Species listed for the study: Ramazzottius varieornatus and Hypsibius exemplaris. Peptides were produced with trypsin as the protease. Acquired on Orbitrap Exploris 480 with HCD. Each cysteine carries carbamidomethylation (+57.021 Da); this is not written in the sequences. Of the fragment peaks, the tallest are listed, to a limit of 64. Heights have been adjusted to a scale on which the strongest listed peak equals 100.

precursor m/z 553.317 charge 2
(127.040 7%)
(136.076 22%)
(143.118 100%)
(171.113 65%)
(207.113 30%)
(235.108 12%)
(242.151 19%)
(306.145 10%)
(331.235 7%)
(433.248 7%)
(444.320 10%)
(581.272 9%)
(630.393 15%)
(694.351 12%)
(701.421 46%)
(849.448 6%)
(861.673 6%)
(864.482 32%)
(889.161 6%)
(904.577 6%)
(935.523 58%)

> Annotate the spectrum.
y3 +ALK 331.24 | y4 +L 444.32 | y7 +AAD 701.42 | y8 +Y 864.48 | y9 +A 935.52 | b2 +AV 171.11 | b3 +A 242.15 | a2 143.12 | internal AY-CO 207.11 | internal AY 235.11 | internal AYA 306.15 | imm Y 136.08

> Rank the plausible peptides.
AVAYAADLALK (99%)

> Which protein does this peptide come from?
Pentatricopeptide repeat-containing protein 2, mitochondrial (BV898_06269, A0A1W0WX04, Hypsibius exemplaris), residues 240 to 250.